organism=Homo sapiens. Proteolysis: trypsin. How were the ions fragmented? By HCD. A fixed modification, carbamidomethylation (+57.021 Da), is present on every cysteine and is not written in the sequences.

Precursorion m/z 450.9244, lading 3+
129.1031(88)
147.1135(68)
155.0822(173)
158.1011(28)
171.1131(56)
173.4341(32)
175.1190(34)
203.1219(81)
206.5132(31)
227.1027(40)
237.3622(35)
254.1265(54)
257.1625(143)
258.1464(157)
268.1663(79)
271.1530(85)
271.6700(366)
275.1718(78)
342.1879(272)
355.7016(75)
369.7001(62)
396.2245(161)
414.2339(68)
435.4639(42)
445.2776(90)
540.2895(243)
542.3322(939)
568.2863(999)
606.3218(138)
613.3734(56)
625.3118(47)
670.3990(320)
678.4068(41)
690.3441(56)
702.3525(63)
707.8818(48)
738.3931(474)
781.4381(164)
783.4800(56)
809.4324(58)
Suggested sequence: NRAPELGAPGIQK
ID confidence: confident, 99%
Modified residues: none | Formula: C58H99N19O18 | Bonds covered: 9 of 12 | Source protein: Protein timeless homolog (TIMELESS, Q9UNS1) | Precursor neutral mass: 1349.751 Da
Annotated peaks: [(129.1031, "y1-H2O"), (147.1135, "y1"), (155.0822, "int. PG"), (171.1131, "int. LG"), (227.1027, "int. PE"), (254.1265, "b2-NH3"), (257.1625, "y2-H2O"), (258.1464, "y2-NH3"), (268.1663, "int. PGI"), (271.1530, "b2"), (271.6700, "y5²⁺"), (275.1718, "y2"), (342.1879, "b3"), (369.7001, "b7²⁺"), (396.2245, "int. PGIQ"), (445.2776, "y4"), (540.2895, "a5"), (542.3322, "y5"), (568.2863, "b5"), (613.3734, "y6"), (670.3990, "y7"), (738.3931, "b7"), (781.4381, "a8"), (783.4800, "y8"), (809.4324, "b8")]